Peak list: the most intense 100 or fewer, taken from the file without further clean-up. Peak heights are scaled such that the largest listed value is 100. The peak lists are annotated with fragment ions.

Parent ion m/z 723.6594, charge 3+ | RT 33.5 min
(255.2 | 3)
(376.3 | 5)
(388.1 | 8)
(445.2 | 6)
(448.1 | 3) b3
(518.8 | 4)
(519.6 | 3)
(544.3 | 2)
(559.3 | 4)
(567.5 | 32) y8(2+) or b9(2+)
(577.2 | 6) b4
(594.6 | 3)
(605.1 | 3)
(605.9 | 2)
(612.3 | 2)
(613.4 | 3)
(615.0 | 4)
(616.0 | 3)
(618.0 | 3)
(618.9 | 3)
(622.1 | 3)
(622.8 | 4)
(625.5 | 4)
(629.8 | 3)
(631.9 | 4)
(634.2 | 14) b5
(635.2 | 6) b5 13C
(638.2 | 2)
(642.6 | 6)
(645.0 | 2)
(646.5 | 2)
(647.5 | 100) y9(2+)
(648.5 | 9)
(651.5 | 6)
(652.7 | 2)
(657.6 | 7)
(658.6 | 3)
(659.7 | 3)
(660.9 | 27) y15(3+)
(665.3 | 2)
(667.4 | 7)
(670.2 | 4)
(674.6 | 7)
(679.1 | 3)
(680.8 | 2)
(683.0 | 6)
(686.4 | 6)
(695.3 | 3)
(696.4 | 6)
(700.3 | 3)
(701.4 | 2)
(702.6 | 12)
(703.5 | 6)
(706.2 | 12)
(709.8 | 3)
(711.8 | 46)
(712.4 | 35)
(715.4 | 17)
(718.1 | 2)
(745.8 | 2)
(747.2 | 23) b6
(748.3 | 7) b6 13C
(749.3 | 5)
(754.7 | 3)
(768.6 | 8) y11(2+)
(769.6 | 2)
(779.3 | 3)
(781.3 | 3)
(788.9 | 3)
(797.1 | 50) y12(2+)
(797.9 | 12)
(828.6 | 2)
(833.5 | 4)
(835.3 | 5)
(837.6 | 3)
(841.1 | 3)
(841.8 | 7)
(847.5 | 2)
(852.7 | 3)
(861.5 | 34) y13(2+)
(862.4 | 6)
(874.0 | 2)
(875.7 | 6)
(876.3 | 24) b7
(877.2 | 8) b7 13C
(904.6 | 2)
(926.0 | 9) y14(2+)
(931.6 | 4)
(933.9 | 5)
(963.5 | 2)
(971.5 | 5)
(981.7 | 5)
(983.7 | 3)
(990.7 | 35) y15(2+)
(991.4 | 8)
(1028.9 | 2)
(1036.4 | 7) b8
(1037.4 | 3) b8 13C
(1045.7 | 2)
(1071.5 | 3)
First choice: (+42.01)-M(+15.99)EEEGLEC(+57.02)PNSSSEK(+229.16)R
Match confidence: almost certain
Chemical formula: C83[13C]4H142N23[15N]O36S2
Intensity explained: 48%
Backbone bonds with an ion: 8 of 15
Species: Homo sapiens
Neutral mass: 2167.956 Da
Order taken from the database: P9-R16

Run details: Taxonomy: Homo sapiens. The sample: fraction: 2. The digest was prepared with trypsin. Which instrument and fragmentation? Orbitrap Fusion Lumos and CID. Fragment masses are of low resolution, good to about 0.5 m/z.